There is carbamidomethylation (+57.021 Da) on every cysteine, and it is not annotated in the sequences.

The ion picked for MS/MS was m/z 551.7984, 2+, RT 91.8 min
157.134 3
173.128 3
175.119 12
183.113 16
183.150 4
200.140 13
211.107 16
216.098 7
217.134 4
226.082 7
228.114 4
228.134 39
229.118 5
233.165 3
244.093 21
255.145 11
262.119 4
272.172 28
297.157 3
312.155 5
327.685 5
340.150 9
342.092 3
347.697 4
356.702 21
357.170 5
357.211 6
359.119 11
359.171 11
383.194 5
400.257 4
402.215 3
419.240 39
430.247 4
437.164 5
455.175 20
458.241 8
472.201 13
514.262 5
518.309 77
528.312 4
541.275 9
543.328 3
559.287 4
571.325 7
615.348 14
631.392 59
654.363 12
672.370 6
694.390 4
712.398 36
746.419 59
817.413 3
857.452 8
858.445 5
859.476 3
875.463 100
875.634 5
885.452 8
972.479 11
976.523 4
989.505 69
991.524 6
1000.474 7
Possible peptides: {"INEDIVFPR": "99%"}
Mass error: +0.4 ppm
Protein: D-lactate dehydrogenase (dld1, O67645)
Residues: 360-368
Protein's organism: Aquifex aeolicus
Stretches of unproven order: none
Assigned peaks: 175.119 [y1], 272.172 [y2], 419.240 [y3], 518.309 [y4], 631.392 [y5], 746.419 [y6], 875.463 [y7], 989.505 [y8], 228.134 [b2], 472.201 [b4], 255.145 [y2-NH3], 402.215 [y3-NH3], 857.452 [y7-H2O], 972.479 [y8-NH3], 211.107 [b2-NH3], 340.150 [b3-NH3], 455.175 [b4-NH3], 200.140 [a2], 216.098 [internal NE-CO], 226.082 [internal NE-H2O], 229.118 [internal DI], 244.093 [internal NE], 359.119 [internal NED]

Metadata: Sample origin: Aquifex aeolicus. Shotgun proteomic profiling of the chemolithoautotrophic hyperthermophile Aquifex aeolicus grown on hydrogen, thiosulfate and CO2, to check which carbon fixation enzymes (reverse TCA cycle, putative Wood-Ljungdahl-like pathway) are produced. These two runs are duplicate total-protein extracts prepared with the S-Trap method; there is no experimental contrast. Experimental condition: strain: VF5; material: cells; medium: SME mineral medium with H2/CO2 and thiosulfate; time: late exponential phase; extract: soluble fraction. The protease used was trypsin. The measurements used Q Exactive as the mass spectrometer and HCD for fragmentation.